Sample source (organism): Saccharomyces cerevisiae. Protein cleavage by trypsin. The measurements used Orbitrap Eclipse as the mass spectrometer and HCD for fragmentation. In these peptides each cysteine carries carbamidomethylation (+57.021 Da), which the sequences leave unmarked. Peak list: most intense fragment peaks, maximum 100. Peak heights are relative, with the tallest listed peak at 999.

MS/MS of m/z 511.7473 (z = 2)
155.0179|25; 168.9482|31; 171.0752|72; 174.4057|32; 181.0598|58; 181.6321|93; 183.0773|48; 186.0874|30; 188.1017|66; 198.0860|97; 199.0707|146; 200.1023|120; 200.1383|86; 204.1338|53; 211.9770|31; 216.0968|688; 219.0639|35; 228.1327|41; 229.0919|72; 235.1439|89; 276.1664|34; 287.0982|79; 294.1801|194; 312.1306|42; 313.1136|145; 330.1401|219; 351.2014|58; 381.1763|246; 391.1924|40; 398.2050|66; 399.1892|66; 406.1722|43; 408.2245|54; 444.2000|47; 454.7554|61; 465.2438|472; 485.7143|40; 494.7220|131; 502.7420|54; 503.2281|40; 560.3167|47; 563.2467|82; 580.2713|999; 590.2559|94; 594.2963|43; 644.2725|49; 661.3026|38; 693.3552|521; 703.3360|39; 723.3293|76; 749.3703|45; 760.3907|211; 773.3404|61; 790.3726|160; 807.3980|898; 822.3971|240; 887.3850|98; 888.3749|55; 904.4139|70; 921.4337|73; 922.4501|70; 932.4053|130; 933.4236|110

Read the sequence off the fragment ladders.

Charge 2+ and m/z 511.7473 put the neutral mass of the precursor at 1021.480 Da.

The y series goes from the C-terminus, and its starting value is water plus a proton (19.018):
y2 294.1801: +275.1623 = a gap, perhaps F + K
y3 408.2245: +114.0444 = N
y4 465.2438: +57.0193 = G
y5 580.2713: +115.0275 = D
y6 693.3552: +113.0839 = L/I
y7 807.3980: +114.0428 = N
y8 921.4337: +114.0357 = N
The last y ion falls 101.05 short of MH+, which corresponds to T

b-ion series, N-terminus onward, starting at 1.007 (a proton):
b2 216.0968: +215.0895 = a gap, perhaps N + T, or Q + S
b3 330.1401: +114.0433 = N

Result: TNNLDGN[275.1623 Da], incomplete where a mass is shown. Any L could be I.

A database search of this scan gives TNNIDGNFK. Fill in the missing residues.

The gap of 275.1623 is FK, calculated 275.163.
The peptide's calculated mass is 1021.483 Da.

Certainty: very strong, 99%
Identified fragments: 294.1801 (y2) | 408.2245 (y3) | 465.2438 (y4) | 580.2713 (y5) | 693.3552 (y6) | 807.3980 (y7) | 921.4337 (y8) | 216.0968 (b2) | 330.1401 (b3) | 391.1924 (y3-NH3) | 563.2467 (y5-NH3) | 790.3726 (y7-NH3) | 904.4139 (y8-NH3) | 198.0860 (b2-H2O) | 199.0707 (b2-NH3) | 312.1306 (b3-H2O) | 313.1136 (b3-NH3) | 188.1017 (a2) | 502.7420 (parent-H2O^2+) | 503.2281 (parent-NH3^2+) | 200.1383 (NI-CO internal) | 228.1327 (NI internal) | 229.0919 (NN internal) | 287.0982 (DGN internal)